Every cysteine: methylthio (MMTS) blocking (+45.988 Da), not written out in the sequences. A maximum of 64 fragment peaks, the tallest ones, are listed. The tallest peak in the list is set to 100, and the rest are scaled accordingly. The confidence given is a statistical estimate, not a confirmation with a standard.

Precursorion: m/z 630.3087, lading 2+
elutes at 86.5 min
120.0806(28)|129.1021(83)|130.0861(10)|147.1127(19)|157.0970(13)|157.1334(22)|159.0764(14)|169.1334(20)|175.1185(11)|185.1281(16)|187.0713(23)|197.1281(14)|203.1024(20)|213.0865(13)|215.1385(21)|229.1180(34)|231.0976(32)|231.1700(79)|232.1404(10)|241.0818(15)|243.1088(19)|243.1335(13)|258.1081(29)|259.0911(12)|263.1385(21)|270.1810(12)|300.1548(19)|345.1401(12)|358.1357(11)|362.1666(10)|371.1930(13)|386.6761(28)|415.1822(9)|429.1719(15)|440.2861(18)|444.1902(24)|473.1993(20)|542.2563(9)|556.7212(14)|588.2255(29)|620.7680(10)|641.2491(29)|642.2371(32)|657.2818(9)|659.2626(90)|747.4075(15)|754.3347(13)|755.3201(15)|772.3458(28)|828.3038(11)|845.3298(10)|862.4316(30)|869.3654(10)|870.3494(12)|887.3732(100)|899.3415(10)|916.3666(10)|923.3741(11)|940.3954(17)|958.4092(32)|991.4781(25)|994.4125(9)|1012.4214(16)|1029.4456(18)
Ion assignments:
internal AI-28 157.1334
internal DA-28 159.0764
internal AI 185.1281
internal DA 187.0713
a2 203.1024
b2-18 213.0865
internal ID 229.1180
b2 231.0976
y2 231.1700
internal NQ 243.1088
internal DAA 258.1081
internal DAI 300.1548
b3 345.1401
internal NQD 358.1357
internal AIDA 371.1930
internal DAID 415.1822
internal NQDA 429.1719
b4 473.1993
b5 588.2255
b6-18 641.2491
b6-17 642.2371
b6 659.2626
b7-18 754.3347
b7-17 755.3201
b7 772.3458
b8-18 869.3654
b8-17 870.3494
b8 887.3732
b9-18 940.3954
b9 958.4092
b10-17 1012.4214
b10 1029.4456
Candidate: TENQDAIDAAIV
Certainty: 0.99
Runners-up: -
Elemental formula: C52H86N14O22
Mass error: -1.0 ppm
Cleavages seen: 9 of 11
Observed mass: 1258.603 Da
Termini: one end was not made by the enzyme
Order taken from the database: T1-E2, I11-V12

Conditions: Species sampled: Marchantia polymorpha. Proteins were digested with trypsin. Acquisition details: instrument Orbitrap Exploris 480, fragmentation HCD.